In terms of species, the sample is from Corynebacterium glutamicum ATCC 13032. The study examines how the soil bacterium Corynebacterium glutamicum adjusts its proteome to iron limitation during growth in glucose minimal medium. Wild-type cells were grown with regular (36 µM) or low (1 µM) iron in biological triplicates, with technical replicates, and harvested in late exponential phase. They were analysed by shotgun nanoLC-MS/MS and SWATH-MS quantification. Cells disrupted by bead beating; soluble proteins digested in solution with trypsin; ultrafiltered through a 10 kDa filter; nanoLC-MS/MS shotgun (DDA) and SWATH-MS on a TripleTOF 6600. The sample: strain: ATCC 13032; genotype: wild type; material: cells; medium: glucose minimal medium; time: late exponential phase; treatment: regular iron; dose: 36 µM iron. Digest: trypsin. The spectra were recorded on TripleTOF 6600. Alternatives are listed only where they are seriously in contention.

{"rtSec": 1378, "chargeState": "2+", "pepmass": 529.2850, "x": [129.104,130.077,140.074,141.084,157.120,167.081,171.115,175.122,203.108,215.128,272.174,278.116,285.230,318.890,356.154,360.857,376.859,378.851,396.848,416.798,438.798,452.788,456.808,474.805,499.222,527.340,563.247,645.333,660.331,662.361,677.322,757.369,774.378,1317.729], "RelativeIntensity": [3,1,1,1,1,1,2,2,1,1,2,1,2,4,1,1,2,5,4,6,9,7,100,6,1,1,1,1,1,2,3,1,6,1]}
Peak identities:
* 677.322 = y(6)
* 774.378 = y(7) +P
* 171.115 = b(2) +AV
Candidate: AVLPNATESR
Reliability: fairly high
Could also be: nothing close
Molecular formula: C44H76N14O16
Theoretical neutral mass: 1056.5564 Da
Error: -0.9 ppm
Matched intensity: 6%
Backbone bonds with an ion: 3 of 9
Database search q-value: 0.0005
Organism: Corynebacterium glutamicum
Precursor neutral mass: 1056.555 Da
Order not shown by the fragments: A1-V2, N5-R10